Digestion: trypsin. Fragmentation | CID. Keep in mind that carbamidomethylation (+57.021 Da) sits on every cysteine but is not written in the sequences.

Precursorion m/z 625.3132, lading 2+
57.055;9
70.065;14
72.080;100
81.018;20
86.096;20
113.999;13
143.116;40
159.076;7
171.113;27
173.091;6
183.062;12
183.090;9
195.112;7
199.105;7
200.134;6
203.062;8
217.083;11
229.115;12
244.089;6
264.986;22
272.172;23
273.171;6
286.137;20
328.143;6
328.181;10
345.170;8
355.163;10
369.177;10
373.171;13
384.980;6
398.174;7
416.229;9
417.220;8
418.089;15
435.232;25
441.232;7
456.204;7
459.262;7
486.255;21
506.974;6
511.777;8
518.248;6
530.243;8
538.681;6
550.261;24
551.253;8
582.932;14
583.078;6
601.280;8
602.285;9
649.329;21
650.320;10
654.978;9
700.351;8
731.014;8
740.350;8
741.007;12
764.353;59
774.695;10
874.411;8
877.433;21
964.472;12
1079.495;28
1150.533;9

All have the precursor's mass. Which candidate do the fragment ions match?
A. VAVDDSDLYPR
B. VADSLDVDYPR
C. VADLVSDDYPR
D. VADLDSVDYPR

Choice B (VADSLDVDYPR).

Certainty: very likely, 90%
What each peak is: Imm-P (70.065), Imm-V (72.080), Imm-L/I (86.096), a2 (143.116), b2 (171.113), y2 (272.172), b3 (286.137), b4-H2O (355.163), b4 (373.171), y3 (435.232), b5 (486.255), y4 (550.261), b6 (601.280), y5 (649.329), b7 (700.351), y6 (764.353), y7 (877.433), y8 (964.472), y9 (1079.495), y10 (1150.533)